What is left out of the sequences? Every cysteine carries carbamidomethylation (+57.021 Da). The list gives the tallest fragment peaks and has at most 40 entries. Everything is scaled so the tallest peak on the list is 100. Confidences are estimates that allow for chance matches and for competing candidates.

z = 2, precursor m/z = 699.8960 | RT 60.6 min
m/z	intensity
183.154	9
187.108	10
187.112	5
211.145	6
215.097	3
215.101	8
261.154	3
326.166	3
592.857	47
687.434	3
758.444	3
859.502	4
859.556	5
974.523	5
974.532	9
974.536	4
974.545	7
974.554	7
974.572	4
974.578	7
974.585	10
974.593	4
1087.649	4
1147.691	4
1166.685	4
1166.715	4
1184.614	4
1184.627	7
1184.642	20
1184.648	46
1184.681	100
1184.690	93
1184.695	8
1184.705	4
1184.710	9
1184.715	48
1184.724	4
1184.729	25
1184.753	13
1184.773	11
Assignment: DVPIDTALLSINK
Confidence in the match: 0.90
PTMs: none; Monoisotopic mass: 1397.7766 Da; Precursor error: +0.6 ppm; Share of listed intensity explained: 31%; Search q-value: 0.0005; Order taken from the database: D1-V2, D5-A7, L8-I11, N12-K13
Fragment assignments:
- 1184.69: y11
- 592.86: y11^2
- 187.11: a2
- 215.10: b2
- 974.55: y9
- 1166.69: y11-18
- 1087.65: y10
- 261.15: y2
- 687.43: y6

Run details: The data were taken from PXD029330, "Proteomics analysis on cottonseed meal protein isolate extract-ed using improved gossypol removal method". The sample is from Gossypium hirsutum. The sample: material: cottonseed meal protein isolate; treatment: gossypol removal (phosphoric acid in ethanol). Proteins were proteolysed with trypsin. Note that the instrument was TripleTOF 6600.